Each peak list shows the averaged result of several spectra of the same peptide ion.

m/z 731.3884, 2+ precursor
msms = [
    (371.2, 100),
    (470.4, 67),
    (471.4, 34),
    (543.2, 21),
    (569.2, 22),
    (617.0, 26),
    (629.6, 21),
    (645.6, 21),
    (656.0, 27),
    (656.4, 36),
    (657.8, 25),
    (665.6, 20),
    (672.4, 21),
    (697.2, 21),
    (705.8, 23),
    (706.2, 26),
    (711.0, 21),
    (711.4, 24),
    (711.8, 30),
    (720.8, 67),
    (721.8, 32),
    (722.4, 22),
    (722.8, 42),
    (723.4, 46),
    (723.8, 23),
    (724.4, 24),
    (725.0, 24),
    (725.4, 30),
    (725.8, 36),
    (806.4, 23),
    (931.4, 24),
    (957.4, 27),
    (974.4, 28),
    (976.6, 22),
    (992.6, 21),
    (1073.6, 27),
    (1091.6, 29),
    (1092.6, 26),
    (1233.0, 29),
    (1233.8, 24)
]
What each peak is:
371.2 → y3
470.4 → y4
569.2 → y5
656.4 → y6
617.0 → y11++
806.4 → b7
992.6 → b9
1091.6 → b10
974.4 → b9-H2O
1073.6 → b10-H2O
722.8 → precursor-H2O++
Putative peptide: TQYGQEVSVVPVR (90%)
Calculated mass: 1460.7623 Da; Share of listed intensity explained: 35%

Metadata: Source organism: Danio rerio. Frag. method: CID. Fragments were measured at unit resolution, so match them within 0.5 m/z.